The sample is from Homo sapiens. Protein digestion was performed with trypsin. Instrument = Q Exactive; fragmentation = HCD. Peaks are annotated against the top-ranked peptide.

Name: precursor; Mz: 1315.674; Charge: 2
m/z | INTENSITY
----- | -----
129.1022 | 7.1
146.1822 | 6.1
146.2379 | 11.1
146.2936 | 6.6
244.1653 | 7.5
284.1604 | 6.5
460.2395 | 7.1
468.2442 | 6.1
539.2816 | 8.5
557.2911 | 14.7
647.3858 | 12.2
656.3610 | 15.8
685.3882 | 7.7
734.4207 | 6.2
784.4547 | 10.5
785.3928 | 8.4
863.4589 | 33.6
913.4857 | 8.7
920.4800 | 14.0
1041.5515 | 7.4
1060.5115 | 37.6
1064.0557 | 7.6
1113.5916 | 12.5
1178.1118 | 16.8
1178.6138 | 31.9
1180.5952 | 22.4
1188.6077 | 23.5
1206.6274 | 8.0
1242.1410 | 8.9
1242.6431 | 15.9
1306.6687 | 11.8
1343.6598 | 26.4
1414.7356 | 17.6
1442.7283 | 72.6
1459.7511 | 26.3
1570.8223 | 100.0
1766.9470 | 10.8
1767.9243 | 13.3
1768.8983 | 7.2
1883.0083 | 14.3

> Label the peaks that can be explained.
mz,ion
1060.5115,y11+
1188.6077,y12+
647.3858,b5+
734.4207,b6+
863.4589,b7+
920.4800,b8+
1180.5952,b10+
1343.6598,b11+
1442.7283,b12+
1570.8223,b13+
1766.9470,b15+
1064.0557,b19++
1113.5916,b20++
1178.1118,b21++
1206.6274,b22++
1242.1410,b23++
1414.7356,a12+
1306.6687,precursor-H2O++
284.1604,int PVS
557.2911,int PVSTTA
1178.6138,b21++ iso1
1242.6431,b23++ iso1

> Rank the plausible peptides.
{"LRTYLSEGPYYVKPVSTTAVEGAE": "secure, 99%"}

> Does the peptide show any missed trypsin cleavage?
1, on the C-terminal side of R2.